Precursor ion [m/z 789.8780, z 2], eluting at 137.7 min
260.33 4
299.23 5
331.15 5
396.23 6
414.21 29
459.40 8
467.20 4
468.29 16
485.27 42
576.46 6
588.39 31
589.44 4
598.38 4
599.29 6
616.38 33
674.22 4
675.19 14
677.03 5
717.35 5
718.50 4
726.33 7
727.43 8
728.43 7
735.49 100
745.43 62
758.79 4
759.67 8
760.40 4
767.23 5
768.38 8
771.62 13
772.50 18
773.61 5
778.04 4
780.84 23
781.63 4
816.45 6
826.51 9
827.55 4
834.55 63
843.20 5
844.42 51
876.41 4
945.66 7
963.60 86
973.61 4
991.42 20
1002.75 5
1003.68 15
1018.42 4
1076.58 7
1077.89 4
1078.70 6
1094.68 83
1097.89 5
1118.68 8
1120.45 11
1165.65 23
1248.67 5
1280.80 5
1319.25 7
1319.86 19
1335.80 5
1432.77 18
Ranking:
1. [Delta:H(2)C(2)]-TGNDAMEVFEQALK: 0.90
Theoretical neutral mass: 1577.7396 Da | Bonds covered: 12 of 13 | From protein: Small ribosomal subunit protein uS7 (rpsG, P21469) | Taxon: Bacillus subtilis | Measured neutral mass: 1577.741 Da | Residues the ladder does not order: G2-N3
Interpreted peaks:
260.33 y2
299.23 b3
396.23 b4-H2O
414.21 b4
459.40 y4
467.20 b5-H2O
468.29 b5-NH3
485.27 b5
588.39 y5
589.44 y5 isotope
598.38 b6-H2O
599.29 b6-NH3
616.38 b6
726.33 y13²⁺
727.43 b7-H2O
735.49 y6
745.43 b7
780.84 precursor-H2O²⁺
826.51 b8-H2O
827.55 b8-H2O isotope
834.55 y7
844.42 b8
945.66 y8-H2O
963.60 y8
973.61 b9-H2O
991.42 b9
1076.58 y9-H2O
1094.68 y9
1120.45 b10
1165.65 y10
1248.67 b11
1280.80 y11
1432.77 b13

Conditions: The analysed material came from Bacillus subtilis subsp. subtilis str. 168. It compares small protein enrichment on small-pore solid phase material, alternative proteases to trypsin (Lys-C, Arg-C, chymotrypsin) and a proteogenomic search database, and applies the protocol to cells grown under 14 conditions. Recorded for this sample: strain: 168 trp+; material: cells; extract: trypsin digest; method: LTQ Orbitrap Elite, CID. The sample was digested using trypsin. Acquired with CID fragmentation. Fragments were measured at unit resolution, so match them within 0.5 m/z.